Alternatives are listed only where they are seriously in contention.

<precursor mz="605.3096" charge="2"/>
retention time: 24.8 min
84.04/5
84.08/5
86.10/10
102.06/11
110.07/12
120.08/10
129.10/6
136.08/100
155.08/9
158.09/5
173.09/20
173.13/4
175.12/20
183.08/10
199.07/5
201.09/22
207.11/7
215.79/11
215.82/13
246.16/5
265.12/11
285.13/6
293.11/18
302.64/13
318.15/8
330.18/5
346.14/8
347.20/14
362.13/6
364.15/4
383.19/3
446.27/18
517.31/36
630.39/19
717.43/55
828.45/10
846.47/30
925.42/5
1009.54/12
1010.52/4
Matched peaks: Imm-E-H2O (84.04), Imm-L/I (86.10), a1 (102.06), Imm-Y (136.08), y1-NH3 (158.09), a2 (173.09), y1 (175.12), b2-H2O (183.08), b2 (201.09), y2 (246.16), int(YE-CO) (265.12), int(YE) (293.11), y3-NH3 (330.18), b3-H2O (346.14), y3 (347.20), b3 (364.15), y4 (446.27), y5 (517.31), y6 (630.39), y7 (717.43), y8-H2O (828.45), y8 (846.47), y9 (1009.54)
First choice: EAYESLAVTAR
Reliability: almost certain, 99%
Formula: C52H84N14O19; Precursor mass error: +0.8 ppm; Matched intensity: 78%; Bonds covered: 9 of 10; Observed mass: 1208.605 Da; Order not fixed by the main ion series: E1-A2

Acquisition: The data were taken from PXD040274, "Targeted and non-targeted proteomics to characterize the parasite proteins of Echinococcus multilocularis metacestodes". The sample comes from Echinococcus multilocularis. Sample details: material: metacestode vesicle tissue; method: nanoLC C18, Q Exactive, data-dependent label-free. Proteins were subjected to digestion with trypsin. MS2 fragmentation method: HCD.